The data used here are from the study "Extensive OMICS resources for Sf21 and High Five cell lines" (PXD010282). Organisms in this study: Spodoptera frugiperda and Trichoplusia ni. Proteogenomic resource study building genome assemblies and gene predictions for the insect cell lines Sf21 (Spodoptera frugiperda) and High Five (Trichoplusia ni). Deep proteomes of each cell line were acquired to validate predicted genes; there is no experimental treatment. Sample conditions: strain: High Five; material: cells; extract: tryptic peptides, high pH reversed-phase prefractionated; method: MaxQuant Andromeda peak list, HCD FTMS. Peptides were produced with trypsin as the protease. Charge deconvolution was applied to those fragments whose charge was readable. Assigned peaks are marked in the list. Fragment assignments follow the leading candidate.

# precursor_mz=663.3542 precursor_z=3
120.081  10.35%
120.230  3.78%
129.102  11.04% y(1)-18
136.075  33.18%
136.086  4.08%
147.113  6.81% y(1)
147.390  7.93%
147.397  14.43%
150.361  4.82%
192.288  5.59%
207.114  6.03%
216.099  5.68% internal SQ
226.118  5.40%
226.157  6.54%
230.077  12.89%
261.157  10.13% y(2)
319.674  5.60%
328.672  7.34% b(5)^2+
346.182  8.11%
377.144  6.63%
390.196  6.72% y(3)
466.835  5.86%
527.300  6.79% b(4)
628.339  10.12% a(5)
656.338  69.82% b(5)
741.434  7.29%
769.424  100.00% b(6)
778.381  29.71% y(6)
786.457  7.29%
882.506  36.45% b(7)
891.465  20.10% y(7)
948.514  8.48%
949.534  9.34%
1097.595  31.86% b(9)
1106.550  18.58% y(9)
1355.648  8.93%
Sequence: LREQEIISQLM(+15.99)QLENK, probability 0.99
Mass error: -0.0 ppm; Bond coverage: 9 of 15; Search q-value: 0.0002; Precursor neutral mass: 1987.041 Da